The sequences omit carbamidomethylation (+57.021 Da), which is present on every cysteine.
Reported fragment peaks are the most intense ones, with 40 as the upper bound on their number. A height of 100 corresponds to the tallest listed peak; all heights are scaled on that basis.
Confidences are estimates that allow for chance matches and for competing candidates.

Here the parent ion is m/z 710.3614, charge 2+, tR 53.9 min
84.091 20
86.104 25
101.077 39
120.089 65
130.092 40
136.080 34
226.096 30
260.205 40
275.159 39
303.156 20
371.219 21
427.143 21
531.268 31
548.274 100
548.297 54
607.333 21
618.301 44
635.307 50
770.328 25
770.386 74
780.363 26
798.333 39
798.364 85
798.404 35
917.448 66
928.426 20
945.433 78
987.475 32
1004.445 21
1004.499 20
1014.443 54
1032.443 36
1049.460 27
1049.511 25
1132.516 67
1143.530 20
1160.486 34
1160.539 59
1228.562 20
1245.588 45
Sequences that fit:
  RYIDSYFSQIK: 99%
Modified residues: none
Theoretical neutral mass: 1418.7194 Da
Precursor error: -7.9 ppm
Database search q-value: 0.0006
Taxon: Helicobacter pylori
Marked peaks:
84.091 20 unassigned
86.104 25 unassigned
101.077 39 unassigned
120.089 65 unassigned
130.092 40 unassigned
136.080 34 unassigned
226.096 30 unassigned
260.205 40 y2
275.159 39 unassigned
303.156 20 b2-NH3
371.219 21 y3-NH3
427.143 21 unassigned
531.268 31 b4-NH3
548.274 100 b4
548.297 54 unassigned
607.333 21 unassigned
618.301 44 b5-NH3
635.307 50 b5
770.328 25 unassigned
770.386 74 unassigned
780.363 26 b6-H2O
798.333 39 unassigned
798.364 85 b6
798.404 35 unassigned
917.448 66 a7
928.426 20 b7-NH3
945.433 78 b7
987.475 32 y8
1004.445 21 unassigned
1004.499 20 unassigned
1014.443 54 b8-H2O
1032.443 36 b8
1049.460 27 unassigned
1049.511 25 unassigned
1132.516 67 a9
1143.530 20 b9-NH3
1160.486 34 unassigned
1160.539 59 b9
1228.562 20 unassigned
1245.588 45 y10-H2O

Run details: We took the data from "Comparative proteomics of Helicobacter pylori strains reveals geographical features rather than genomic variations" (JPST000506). Conditions of this sample: organism: Helicobacter pylori. The digestion used trypsin.